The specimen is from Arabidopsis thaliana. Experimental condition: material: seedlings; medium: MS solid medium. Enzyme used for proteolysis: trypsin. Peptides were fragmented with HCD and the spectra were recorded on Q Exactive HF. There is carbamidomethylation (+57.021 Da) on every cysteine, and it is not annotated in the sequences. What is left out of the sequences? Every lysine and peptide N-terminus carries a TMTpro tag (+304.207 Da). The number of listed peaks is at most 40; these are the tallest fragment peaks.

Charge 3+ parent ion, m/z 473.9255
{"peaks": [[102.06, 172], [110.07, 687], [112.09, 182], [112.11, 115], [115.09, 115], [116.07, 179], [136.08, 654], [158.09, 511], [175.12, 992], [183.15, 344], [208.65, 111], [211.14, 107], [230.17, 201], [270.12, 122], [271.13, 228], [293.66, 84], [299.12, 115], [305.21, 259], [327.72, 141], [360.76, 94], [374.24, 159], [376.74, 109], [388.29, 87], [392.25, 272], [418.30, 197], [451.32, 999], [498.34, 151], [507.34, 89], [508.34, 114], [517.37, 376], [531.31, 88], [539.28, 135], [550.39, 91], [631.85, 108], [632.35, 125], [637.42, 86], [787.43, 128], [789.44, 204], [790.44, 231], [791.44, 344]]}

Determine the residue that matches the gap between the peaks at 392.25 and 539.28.
Taking the difference yields 147.03, in agreement with methionine (M) with oxidation, residue mass 147.04.

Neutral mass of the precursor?
Applying (m/z − 1.00728) × 3 yields 1418.755 Da.

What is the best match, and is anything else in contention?
SM(ox)EDSVK (confidence 0.99)

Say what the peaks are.
ion	m/z
y1	451.32
b1	392.25
whole tag	305.21
E immonium	102.06
b2	539.28
y2	550.39
y3	637.42

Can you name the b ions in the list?
b1 and b2.

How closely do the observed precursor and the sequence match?
m/z calculated: 473.9264. Resulting error: -1.8 ppm.